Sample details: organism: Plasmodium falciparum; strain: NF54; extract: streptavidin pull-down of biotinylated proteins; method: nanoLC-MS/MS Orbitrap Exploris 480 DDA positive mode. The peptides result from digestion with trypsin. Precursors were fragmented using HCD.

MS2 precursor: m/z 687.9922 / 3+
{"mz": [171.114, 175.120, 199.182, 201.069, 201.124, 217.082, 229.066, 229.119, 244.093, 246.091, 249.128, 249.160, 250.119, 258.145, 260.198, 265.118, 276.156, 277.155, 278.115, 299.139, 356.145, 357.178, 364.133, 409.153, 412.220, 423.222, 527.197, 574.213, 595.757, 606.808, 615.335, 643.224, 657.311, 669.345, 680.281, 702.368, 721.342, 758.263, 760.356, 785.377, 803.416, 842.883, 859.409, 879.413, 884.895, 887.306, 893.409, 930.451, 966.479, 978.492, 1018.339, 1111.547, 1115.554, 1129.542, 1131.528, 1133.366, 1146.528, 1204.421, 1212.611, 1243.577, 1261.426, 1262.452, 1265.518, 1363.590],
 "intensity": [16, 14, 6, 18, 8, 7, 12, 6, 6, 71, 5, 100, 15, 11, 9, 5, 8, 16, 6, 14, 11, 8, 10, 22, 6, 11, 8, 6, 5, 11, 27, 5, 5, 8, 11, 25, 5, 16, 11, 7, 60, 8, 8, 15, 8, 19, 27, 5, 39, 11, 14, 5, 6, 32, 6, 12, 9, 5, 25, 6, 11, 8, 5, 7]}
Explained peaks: a2 (249.160), y2-H2O (258.145), y2 (276.156), b2 (277.155), y3 (423.222), y10^2+ (606.808), y13^2+ (785.377), y14^2+ (842.883), y7 (879.413), b15-H2O^2+ (884.895), y15^2+ (893.409), y8 (978.492), y9 (1115.554), y10 (1212.611)
Candidates:
* YITDENNPHVNENVFEK [99%]
Elemental formula: C90H132N24O32; Mass error: +5.2 ppm; Explained intensity: 29%; Bonds covered: 9 of 16; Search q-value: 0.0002; Neutral mass: 2060.955 Da
Likely interfering peptide: MNYYTSPEEIK, charge 2, m/z 687.82; its peaks: b2 (246.091), y2 (260.198), b3 (409.153), y5 (615.335), y6 (702.368), y7 (803.416), y8 (966.479), y9 (1129.542)